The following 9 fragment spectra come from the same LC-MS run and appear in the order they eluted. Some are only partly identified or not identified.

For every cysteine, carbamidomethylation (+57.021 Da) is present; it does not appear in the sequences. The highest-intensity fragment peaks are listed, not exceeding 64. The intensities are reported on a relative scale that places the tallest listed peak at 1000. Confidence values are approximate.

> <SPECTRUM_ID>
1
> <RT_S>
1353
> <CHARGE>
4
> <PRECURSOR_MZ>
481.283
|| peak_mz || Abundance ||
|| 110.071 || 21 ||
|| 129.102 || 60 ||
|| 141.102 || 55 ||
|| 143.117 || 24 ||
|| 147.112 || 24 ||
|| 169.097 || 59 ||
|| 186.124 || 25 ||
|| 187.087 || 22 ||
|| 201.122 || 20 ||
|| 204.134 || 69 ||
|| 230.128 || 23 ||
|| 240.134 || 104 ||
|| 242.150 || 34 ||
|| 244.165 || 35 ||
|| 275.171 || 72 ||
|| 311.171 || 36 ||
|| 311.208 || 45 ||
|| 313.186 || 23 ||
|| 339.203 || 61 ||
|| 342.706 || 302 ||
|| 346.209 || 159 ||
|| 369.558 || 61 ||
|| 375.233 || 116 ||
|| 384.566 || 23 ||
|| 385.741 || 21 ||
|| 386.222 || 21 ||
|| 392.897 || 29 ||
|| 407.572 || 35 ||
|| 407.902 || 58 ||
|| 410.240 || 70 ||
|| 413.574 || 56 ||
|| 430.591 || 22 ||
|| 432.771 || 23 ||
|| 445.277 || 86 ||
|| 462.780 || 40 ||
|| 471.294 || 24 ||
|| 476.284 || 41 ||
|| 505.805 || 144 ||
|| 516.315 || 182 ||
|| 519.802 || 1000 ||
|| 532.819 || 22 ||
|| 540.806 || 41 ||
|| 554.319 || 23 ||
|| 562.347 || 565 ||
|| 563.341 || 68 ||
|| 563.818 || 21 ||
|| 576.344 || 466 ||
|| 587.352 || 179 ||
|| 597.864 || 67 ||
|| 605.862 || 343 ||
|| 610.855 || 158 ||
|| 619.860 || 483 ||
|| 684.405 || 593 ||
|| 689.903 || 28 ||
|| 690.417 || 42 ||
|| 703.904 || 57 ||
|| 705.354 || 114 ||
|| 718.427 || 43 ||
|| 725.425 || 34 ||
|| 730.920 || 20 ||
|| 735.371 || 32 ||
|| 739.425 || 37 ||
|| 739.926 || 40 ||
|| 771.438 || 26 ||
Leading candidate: SSPKAK[Trimethyl]SPVNLSPAAVAAGK - 40%; else SSPK[Trimethyl]AKSPVNLSPAAVAAGK - 40%
Positional isomers that this scan does not fully resolve.
Labelled peaks (first sequence): 129.102 (y1-H2O); 141.102 (internal PA-CO); 147.112 (y1); 169.097 (internal PA); 186.124 (y2-H2O); 201.122 (internal LS); 204.134 (y2); 240.134 (internal PAA); 242.150 (internal AAV); 275.171 (y3); 311.171 (internal PVN); 313.186 (internal SPK); 339.203 (internal PAAV); 342.706 (y8(2+)); 346.209 (y4); 384.566 (b11(3+)); 386.222 (y9(2+)); 410.240 (internal PAAVA); 413.574 (b12(3+)); 445.277 (y5); 462.780 (b9(2+)); 516.315 (y6); 519.802 (b10(2+)); 540.806 (y12-NH3(2+)); 576.344 (b11(2+)); 587.352 (y7); 610.855 (b12-H2O(2+)); 619.860 (b12(2+)); 684.405 (y8); 703.904 (b14(2+)); 739.425 (b15(2+)); 739.926 (b15(2+) iso1); 771.438 (y9)

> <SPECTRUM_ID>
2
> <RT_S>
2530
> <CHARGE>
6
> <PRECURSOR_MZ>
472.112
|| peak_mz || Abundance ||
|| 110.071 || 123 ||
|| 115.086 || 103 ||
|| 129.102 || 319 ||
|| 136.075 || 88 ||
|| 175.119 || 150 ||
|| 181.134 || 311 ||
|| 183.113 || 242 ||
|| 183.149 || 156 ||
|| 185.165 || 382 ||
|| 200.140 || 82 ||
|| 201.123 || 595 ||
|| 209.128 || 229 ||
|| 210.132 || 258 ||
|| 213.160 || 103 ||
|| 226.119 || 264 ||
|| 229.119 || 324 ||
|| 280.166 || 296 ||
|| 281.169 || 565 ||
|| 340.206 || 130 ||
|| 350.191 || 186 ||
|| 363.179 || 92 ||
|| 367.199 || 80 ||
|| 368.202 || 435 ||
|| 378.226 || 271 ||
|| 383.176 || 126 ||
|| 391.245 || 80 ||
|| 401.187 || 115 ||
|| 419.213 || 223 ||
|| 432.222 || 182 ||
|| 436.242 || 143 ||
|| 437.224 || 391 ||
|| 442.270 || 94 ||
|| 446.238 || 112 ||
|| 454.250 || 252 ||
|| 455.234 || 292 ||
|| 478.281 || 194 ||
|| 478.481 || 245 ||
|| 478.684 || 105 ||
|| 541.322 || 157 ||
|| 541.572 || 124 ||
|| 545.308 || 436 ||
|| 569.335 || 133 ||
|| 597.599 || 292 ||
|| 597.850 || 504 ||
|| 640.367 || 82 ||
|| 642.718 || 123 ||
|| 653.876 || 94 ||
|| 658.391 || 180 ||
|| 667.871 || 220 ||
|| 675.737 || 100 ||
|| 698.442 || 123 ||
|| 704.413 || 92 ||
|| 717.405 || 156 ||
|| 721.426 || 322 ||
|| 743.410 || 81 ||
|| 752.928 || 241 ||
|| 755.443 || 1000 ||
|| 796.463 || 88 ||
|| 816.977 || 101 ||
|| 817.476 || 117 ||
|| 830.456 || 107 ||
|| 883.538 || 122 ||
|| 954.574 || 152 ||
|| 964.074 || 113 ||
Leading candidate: IVEVPQHVVHEK[Trimethyl]VTHVAKPIIQER - 70%
Labelled peaks: 110.071 (immonium H); 175.119 (y1); 185.165 (a2); 213.160 (b2); 363.179 (internal PQH); 378.226 (y6(2+)); 432.222 (y3); 442.270 (y7(2+)); 545.308 (y4); 642.718 (y16(3+)); 658.391 (y5); 675.737 (y17(3+)); 721.426 (y18(3+)); 755.443 (y6); 796.463 (y20(3+)); 883.538 (y7); 954.574 (y8)

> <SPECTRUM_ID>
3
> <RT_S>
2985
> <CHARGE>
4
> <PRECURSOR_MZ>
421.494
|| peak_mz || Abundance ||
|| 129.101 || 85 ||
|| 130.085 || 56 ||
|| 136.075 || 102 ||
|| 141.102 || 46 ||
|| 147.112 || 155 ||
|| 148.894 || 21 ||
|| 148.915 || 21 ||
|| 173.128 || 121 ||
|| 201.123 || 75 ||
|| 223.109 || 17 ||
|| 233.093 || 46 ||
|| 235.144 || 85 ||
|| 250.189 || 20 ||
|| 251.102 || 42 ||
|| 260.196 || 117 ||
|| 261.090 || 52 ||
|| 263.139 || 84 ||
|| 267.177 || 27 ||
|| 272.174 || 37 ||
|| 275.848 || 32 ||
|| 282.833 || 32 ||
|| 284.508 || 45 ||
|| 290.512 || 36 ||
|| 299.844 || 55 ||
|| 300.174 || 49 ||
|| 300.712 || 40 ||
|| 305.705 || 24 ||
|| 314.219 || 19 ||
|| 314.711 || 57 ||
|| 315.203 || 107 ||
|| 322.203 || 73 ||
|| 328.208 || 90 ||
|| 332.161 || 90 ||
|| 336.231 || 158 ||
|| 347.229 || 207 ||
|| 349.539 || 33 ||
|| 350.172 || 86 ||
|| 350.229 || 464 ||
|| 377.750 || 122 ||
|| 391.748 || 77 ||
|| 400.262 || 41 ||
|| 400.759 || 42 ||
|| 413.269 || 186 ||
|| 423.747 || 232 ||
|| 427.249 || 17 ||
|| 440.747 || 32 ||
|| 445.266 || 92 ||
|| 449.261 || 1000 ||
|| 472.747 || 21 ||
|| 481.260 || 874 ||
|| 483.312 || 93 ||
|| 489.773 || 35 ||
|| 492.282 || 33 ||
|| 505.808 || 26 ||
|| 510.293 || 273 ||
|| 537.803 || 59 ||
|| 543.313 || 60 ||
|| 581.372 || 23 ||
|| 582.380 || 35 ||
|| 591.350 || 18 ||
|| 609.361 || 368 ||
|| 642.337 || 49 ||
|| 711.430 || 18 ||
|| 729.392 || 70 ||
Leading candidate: RK[Trimethyl]TVTAM[Oxidation]DIVYSLK - 85%
Labelled peaks: 129.101 (y1-H2O); 130.085 (y1-NH3); 136.075 (immonium Y); 147.112 (y1); 173.128 (internal TV-CO); 201.123 (internal TV); 223.109 (internal YS-CO); 233.093 (internal YS-H2O); 235.144 (internal VY-CO); 251.102 (internal YS); 260.196 (y2); 263.139 (internal VY); 282.833 (b7(3+)); 305.705 (b5-H2O(2+)); 314.711 (b5(2+)); 332.161 (internal VYS-H2O); 347.229 (y3); 350.172 (internal VYS); 350.229 (b6(2+)); 423.747 (b7(2+)); 472.747 (b8-NH3(2+)); 481.260 (b8(2+)); 492.282 (y4-H2O); 510.293 (y4); 537.803 (b9(2+)); 591.350 (y5-H2O); 609.361 (y5)

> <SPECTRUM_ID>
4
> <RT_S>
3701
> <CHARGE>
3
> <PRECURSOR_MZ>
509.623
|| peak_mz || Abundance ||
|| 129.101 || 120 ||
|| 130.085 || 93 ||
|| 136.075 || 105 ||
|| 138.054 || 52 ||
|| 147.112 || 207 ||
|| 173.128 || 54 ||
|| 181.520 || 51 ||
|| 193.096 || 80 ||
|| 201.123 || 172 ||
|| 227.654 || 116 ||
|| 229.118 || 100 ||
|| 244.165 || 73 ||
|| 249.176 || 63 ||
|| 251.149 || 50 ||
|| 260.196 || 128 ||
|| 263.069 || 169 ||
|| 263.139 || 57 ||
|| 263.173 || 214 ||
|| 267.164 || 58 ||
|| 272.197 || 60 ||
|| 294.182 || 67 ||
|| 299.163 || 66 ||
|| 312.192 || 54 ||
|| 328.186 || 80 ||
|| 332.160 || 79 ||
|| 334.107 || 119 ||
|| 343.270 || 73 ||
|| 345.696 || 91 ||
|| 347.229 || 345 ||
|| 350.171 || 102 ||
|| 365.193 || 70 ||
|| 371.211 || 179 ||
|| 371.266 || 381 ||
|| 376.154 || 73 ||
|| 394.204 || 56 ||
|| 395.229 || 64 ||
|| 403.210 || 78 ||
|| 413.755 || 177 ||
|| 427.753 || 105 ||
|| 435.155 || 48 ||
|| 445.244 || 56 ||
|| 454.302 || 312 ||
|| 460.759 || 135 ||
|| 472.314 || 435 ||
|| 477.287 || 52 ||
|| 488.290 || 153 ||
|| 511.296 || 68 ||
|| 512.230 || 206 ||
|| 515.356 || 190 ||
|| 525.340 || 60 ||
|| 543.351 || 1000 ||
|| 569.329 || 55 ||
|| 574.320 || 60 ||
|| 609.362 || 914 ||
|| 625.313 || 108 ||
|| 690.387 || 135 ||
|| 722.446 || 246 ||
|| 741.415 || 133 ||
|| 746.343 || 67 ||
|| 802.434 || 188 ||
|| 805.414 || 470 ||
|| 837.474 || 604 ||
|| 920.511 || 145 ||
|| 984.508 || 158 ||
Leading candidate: K[Trimethyl]TVTAM[Oxidation]DIVYSLK - 85%
Labelled peaks: 129.101 (y1-H2O); 130.085 (y1-NH3); 136.075 (immonium Y); 147.112 (y1); 173.128 (internal TV-CO); 201.123 (internal TV); 227.654 (b4-H2O(2+)); 229.118 (internal DI); 260.196 (y2); 263.069 (internal M[Oxidation]D); 263.139 (internal VY); 263.173 (b5-H2O(2+)); 272.197 (b2); 328.186 (internal DIV); 332.160 (internal VYS-H2O); 334.107 (internal AM[Oxidation]D); 343.270 (a3); 345.696 (b6(2+)); 347.229 (y3); 350.171 (internal VYS); 371.266 (b3); 376.154 (internal M[Oxidation]DI); 394.204 (b7-H2O(2+)); 403.210 (b7(2+)); 435.155 (internal TAM[Oxidation]D); 454.302 (b4-H2O); 472.314 (b4); 488.290 (parent-CH4SO(3+)); 515.356 (a5); 525.340 (b5-H2O); 543.351 (b5); 609.362 (y5); 690.387 (b6); 722.446 (y6); 741.415 (b7-CH4SO); 805.414 (b7); 837.474 (y7); 920.511 (y8-CH4SO); 984.508 (y8)

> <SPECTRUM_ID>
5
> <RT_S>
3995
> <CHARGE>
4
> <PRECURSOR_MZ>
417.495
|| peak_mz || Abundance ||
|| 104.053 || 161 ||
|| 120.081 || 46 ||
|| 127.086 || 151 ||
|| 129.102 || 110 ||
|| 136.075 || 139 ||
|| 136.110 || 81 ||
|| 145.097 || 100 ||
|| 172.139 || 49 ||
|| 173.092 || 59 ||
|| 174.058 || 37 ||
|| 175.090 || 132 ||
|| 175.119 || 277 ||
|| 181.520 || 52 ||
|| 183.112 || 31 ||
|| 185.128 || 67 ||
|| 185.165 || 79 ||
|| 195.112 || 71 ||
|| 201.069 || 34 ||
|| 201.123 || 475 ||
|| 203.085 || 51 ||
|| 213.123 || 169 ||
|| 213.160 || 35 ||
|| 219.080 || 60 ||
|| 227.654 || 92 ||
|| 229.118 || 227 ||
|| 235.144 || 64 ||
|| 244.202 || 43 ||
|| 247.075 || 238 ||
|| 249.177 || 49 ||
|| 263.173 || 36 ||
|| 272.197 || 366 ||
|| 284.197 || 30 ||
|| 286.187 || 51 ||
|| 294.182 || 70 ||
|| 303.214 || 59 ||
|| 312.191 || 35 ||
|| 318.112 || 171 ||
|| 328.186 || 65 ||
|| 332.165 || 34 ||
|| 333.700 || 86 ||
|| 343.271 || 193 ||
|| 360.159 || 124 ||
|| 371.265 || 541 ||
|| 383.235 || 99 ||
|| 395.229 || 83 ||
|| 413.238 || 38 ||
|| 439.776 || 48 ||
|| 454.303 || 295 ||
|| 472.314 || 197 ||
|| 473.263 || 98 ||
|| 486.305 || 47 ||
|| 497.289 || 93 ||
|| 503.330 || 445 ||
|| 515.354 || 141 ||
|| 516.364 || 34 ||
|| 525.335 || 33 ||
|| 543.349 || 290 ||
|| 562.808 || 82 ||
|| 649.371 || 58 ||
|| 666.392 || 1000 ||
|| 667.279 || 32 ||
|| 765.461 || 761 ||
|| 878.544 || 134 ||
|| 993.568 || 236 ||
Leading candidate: K[Trimethyl]TVTAMDIVYSLKR - 70%
Labelled peaks: 104.053 (immonium M); 136.075 (immonium Y); 145.097 (internal TA-CO); 173.092 (internal TA); 175.090 (internal AM-CO); 175.119 (y1); 183.112 (internal TV-H2O); 185.165 (internal IV-CO); 201.123 (internal TV); 203.085 (internal AM); 213.160 (internal IV); 219.080 (internal MD-CO); 227.654 (b4-H2O(2+)); 229.118 (internal DI); 244.202 (a2); 247.075 (internal MD); 263.173 (b5-H2O(2+)); 272.197 (b2); 286.187 (y2-NH3); 303.214 (y2); 318.112 (internal AMD); 328.186 (internal DIV); 333.700 (y5(2+)); 343.271 (a3); 360.159 (internal MDI); 371.265 (b3); 383.235 (y6(2+)); 413.238 (parent-NH3(4+)); 439.776 (y7(2+)); 454.303 (b4-H2O); 472.314 (b4); 486.305 (y4-NH3); 497.289 (y8(2+)); 503.330 (y4); 515.354 (a5); 525.335 (b5-H2O); 543.349 (b5); 562.808 (y9(2+)); 649.371 (y5-NH3); 666.392 (y5); 765.461 (y6); 878.544 (y7); 993.568 (y8)

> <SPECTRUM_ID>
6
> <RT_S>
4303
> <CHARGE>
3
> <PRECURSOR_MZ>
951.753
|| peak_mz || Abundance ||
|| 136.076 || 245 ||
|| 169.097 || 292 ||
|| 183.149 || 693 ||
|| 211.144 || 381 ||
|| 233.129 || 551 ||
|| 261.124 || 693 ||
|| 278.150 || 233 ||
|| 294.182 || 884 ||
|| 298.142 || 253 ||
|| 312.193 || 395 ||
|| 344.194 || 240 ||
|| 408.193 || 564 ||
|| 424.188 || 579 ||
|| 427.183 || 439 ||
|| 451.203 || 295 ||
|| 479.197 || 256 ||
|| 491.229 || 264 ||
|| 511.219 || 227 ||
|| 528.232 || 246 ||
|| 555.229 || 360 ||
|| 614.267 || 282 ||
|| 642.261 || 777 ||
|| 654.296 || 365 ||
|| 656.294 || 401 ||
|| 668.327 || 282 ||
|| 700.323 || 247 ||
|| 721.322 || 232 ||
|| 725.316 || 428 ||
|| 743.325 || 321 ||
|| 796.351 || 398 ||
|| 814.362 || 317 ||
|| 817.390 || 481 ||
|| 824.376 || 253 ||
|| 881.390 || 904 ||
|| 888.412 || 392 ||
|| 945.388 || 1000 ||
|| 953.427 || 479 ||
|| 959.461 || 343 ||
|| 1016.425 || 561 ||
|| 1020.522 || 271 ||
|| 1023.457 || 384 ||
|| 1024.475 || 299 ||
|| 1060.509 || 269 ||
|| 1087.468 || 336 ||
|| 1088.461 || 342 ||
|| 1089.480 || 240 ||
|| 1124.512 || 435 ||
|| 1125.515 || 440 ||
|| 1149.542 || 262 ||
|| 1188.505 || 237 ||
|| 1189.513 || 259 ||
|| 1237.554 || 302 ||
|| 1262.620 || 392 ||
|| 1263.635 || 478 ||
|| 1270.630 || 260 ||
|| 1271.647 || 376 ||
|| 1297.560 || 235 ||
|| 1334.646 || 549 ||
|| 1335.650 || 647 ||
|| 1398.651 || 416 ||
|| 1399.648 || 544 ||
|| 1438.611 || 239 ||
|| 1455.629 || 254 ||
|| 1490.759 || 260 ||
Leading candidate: MSPYYPAEETGASAPLTAAGSM[Oxidation]VMGGM[Dioxidation]K - 35%
Labelled peaks: 136.076 (immonium Y); 294.182 (internal PLT-H2O); 298.142 (internal PAE); 312.193 (internal PLT); 424.188 (y4); 427.183 (internal PAEE); 451.203 (a4); 479.197 (b4); 511.219 (internal SPYY); 528.232 (internal PAEET); 555.229 (y5); 614.267 (a5); 642.261 (b5); 654.296 (y6); 721.322 (internal PYYPAE); 881.390 (y9-CH4SO); 945.388 (y9); 1016.425 (y10); 1023.457 (y11-CH4SO); 1087.468 (y11); 1088.461 (y11 iso1); 1124.512 (y12-CH4SO); 1125.515 (y12-CH4SO iso1); 1188.505 (y12); 1189.513 (y12 iso1); 1297.560 (b12); 1334.646 (y14-CH4SO); 1335.650 (y14-CH4SO iso1); 1398.651 (y14); 1399.648 (y14 iso1); 1455.629 (b14)

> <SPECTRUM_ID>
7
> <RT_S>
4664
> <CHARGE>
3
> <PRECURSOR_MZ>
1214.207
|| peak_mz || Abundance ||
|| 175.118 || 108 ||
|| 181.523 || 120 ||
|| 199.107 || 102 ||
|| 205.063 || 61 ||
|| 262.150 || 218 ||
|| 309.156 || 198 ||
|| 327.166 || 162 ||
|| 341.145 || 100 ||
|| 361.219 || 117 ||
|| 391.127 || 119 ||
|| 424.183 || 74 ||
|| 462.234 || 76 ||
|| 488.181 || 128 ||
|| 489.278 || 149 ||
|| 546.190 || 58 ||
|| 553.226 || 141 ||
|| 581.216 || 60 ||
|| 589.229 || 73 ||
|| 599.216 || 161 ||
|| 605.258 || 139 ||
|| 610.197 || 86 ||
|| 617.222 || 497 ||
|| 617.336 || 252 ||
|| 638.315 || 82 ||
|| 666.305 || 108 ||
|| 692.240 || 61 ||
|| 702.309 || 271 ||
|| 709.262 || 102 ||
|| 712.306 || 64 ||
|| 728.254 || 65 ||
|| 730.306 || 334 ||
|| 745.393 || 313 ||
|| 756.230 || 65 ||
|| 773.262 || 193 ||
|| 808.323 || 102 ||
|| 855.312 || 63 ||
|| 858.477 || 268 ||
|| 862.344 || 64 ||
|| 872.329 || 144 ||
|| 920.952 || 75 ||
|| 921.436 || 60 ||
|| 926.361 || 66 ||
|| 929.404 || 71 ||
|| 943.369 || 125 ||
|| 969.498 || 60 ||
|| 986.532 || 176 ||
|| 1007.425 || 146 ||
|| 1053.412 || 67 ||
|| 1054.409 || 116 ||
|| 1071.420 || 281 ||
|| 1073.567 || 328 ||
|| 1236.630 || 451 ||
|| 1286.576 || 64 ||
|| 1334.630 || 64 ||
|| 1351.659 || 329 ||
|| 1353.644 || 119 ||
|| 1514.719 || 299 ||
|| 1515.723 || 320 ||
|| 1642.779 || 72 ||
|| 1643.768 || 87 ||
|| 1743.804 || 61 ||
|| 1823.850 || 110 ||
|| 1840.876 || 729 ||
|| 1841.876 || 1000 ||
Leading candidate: MGSM[Dioxidation]GNYVAQPEGGM[Oxidation]EIPTQYDYSQLQQQVSR - 45%; else M[Dioxidation]GSMGNYVAQPEGGM[Oxidation]EIPTQYDYSQLQQQVSR - 40%
Positional isomers that this scan does not fully resolve.
Labelled peaks (first sequence): 175.118 (y1); 199.107 (internal PT); 205.063 (internal GM[Oxidation]); 262.150 (y2); 309.156 (internal PTQ-H2O); 327.166 (internal PTQ); 341.145 (internal PEGG); 361.219 (y3); 391.127 (internal EGGM[Oxidation]); 462.234 (internal YVAQ); 488.181 (internal PEGGM[Oxidation]); 489.278 (y4); 605.258 (internal PTQYD); 610.197 (b6); 617.222 (internal PEGGM[Oxidation]E); 617.336 (y5); 745.393 (y6); 756.230 (b7-NH3); 773.262 (b7); 858.477 (y7); 872.329 (b8); 920.952 (y15(2+)); 943.369 (b9); 986.532 (y8); 1053.412 (b10-H2O); 1071.420 (b10); 1073.567 (y9); 1236.630 (y10); 1334.630 (y11-NH3); 1351.659 (y11); 1514.719 (y12); 1515.723 (y12 iso1); 1642.779 (y13); 1823.850 (y15-NH3); 1840.876 (y15); 1841.876 (y15 iso1)

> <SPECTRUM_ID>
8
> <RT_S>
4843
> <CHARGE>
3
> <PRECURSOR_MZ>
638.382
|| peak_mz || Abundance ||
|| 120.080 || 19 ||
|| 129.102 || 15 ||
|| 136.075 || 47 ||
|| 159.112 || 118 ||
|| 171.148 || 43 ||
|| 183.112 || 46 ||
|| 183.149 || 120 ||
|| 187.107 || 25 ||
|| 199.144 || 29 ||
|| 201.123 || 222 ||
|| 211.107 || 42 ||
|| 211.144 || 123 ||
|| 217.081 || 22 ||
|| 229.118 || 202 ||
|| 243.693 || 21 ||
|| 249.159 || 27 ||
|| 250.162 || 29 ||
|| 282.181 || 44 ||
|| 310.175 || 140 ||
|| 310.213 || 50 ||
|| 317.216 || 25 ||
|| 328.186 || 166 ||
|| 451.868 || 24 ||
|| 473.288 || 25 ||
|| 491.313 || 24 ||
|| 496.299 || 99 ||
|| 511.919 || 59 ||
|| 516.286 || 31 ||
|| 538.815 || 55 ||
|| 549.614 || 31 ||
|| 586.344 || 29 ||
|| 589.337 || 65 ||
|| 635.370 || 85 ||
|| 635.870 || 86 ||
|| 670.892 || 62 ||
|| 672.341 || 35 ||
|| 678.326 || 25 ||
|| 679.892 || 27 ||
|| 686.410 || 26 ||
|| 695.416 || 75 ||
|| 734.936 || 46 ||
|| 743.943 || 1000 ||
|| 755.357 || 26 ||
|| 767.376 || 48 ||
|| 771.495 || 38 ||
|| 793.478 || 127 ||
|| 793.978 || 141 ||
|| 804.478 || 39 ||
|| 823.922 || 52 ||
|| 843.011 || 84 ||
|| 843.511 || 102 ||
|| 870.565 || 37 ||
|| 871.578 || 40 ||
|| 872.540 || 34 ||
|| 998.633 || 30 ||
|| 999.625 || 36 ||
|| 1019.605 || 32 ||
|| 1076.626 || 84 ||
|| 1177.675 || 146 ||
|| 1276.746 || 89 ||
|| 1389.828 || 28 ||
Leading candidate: EVVVPIVTGFTHK[Trimethyl]FVAK - 85%
Labelled peaks: 120.080 (immonium F); 129.102 (y1-H2O); 159.112 (y3(2+)); 171.148 (internal VV-CO); 183.149 (internal PI-CO); 199.144 (internal VV); 201.123 (a2); 211.107 (b2-H2O); 211.144 (internal PI); 229.118 (b2); 310.175 (b3-H2O); 310.213 (internal VPI); 317.216 (y3); 328.186 (b3); 538.815 (y9(2+)); 589.337 (y10(2+)); 686.410 (y12-H2O(2+)); 695.416 (y12(2+)); 734.936 (y13-H2O(2+)); 743.943 (y13(2+)); 771.495 (y6); 793.478 (y14(2+)); 793.978 (y14(2+) iso1); 843.011 (y15(2+)); 843.511 (y15(2+) iso1); 872.540 (y7); 1019.605 (y8); 1076.626 (y9); 1177.675 (y10); 1276.746 (y11); 1389.828 (y12)

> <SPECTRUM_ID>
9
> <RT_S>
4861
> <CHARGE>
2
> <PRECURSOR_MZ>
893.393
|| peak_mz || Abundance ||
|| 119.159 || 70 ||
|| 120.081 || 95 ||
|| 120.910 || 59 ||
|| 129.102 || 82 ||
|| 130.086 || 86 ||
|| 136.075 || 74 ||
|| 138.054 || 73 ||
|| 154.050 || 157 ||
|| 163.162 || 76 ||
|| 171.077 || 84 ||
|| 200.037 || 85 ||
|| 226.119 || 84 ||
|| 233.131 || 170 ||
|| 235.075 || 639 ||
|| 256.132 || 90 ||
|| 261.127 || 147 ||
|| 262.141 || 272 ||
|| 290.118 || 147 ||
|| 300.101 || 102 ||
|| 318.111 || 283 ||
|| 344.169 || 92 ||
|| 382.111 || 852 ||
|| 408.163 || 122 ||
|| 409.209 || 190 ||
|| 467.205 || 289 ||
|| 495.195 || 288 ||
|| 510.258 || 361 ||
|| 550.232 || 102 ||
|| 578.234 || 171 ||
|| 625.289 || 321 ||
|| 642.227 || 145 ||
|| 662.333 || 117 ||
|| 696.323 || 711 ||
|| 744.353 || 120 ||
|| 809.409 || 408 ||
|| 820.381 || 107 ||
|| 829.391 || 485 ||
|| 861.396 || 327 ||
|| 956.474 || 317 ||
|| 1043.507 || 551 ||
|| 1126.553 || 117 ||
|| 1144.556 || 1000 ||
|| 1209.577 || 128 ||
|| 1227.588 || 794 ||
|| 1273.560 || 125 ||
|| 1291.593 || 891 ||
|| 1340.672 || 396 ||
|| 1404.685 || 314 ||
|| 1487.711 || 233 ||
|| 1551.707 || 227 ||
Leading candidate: SMM[Dioxidation]IM[Oxidation]TSFIADTFDK - 75%; else SM[Dioxidation]MIM[Oxidation]TSFIADTFDK - 10%
Positional isomers that this scan does not fully resolve.
Labelled peaks (first sequence): 120.081 (immonium F); 129.102 (y1-H2O); 130.086 (y1-NH3); 233.131 (internal IM[Oxidation]-CO); 261.127 (internal IM[Oxidation]); 262.141 (y2); 382.111 (b3); 408.163 (internal MM[Dioxidation]I); 409.209 (y3); 467.205 (a4); 495.195 (b4); 510.258 (y4); 578.234 (b5-CH4SO); 625.289 (y5); 642.227 (b5); 696.323 (y6); 809.409 (y7); 861.396 (parent-CH4SO(2+)); 956.474 (y8); 1043.507 (y9); 1126.553 (y10-H2O); 1144.556 (y10); 1227.588 (y11-CH4SO); 1291.593 (y11); 1340.672 (y12-CH4SO); 1404.685 (y12)

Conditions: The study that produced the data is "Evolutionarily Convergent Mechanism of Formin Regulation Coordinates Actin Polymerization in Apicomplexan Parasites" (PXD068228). Source species: Toxoplasma gondii ME49. Sample conditions: strain: ME49; extract: in-gel tryptic digest. The proteins were cleaved with trypsin. The data come from Orbitrap Eclipse.